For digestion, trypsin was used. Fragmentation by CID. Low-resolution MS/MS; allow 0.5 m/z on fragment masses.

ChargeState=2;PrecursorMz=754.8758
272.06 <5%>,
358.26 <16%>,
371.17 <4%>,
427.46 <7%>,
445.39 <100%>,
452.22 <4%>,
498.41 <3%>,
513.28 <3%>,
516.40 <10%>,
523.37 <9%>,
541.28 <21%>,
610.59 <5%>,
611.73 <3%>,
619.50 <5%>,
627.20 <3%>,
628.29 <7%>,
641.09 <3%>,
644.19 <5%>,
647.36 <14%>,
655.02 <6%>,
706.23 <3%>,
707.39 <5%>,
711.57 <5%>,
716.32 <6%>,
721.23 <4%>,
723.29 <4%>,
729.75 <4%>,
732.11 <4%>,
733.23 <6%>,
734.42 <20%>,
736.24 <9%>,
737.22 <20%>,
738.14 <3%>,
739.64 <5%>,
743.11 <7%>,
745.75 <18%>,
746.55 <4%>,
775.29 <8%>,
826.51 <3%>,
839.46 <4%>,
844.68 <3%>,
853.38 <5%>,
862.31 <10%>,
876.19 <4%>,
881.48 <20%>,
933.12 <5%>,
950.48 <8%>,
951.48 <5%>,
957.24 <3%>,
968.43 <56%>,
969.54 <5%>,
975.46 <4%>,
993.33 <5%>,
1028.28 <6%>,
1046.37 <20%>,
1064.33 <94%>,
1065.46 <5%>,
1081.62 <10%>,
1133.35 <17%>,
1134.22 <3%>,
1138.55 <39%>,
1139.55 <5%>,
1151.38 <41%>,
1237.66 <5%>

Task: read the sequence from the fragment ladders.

The neutral mass is 1507.737 Da for the 2+ precursor at m/z 754.8758.

Reading the y ions from the C-terminus, with water plus a proton (19.018) as the start:
y ion 358.26: +339.24 = a gap that this step does not resolve
y ion 445.39: +87.13 = S
y ion 516.40: +71.01 = A
y ion 647.36: +130.96 = M
y ion 734.42: +87.06 = S
y ion 881.48: +147.06 = F
y ion 968.43: +86.95 = S
y ion 1081.62: +113.19 = L/I
y ion 1138.55: +56.93 = G
y ion 1237.66: +99.11 = V
MH+ - last y ion: 271.08 = a gap, perhaps D + R

b ions read from the N-terminal end; the starting point is a proton (1.007):
b ion 272.06: +271.05 = a gap, perhaps D + R
b ion 371.17: +99.11 = V
b ion 541.28: +170.11 = a gap, perhaps A + V, or G + L/I
b ion 628.29: +87.01 = S
b ion 775.29: +147.00 = F
b ion 862.31: +87.02 = S
b ion 993.33: +131.02 = M
b ion 1064.33: +71.00 = A
b ion 1151.38: +87.05 = S
MH+ minus water minus the last b ion: 339.35 = a gap that this step does not resolve

Putting the steps together: <271.05>VGLSFSMAS<339.24>. This is not a full sequence. Each L may be isoleucine.

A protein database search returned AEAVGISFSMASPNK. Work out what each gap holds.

271.05 Da is AEA, whose residues add up to 271.117.
339.24 Da is PNK, whose residues add up to 339.191.
Peptide mass: 1507.734 Da (calculated).

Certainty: 99%
Assignments: b3+ = 272.06 | y3+ = 358.26 | b4+ = 371.17 | y4+ = 445.39 | a6+ = 513.28 | y5+ = 516.40 | b6-H2O+ = 523.37 | b6+ = 541.28 | y12++ = 619.50 | b7+ = 628.29 | y6+ = 647.36 | y13++ = 655.02 | y7-H2O+ = 716.32 | y7+ = 734.42 | p-H2O++ = 745.75 | b8+ = 775.29 | b9+ = 862.31 | y8+ = 881.48 | y9-H2O+ = 950.48 | y9+ = 968.43 | y9+ 13C = 969.54 | b10-H2O+ = 975.46 | b10+ = 993.33 | b11-H2O+ = 1046.37 | b11+ = 1064.33 | b11+ 13C = 1065.46 | y10+ = 1081.62 | b12-H2O+ = 1133.35 | b12-H2O+ 13C = 1134.22 | y11+ = 1138.55 | y11+ 13C = 1139.55 | b12+ = 1151.38 | y12+ = 1237.66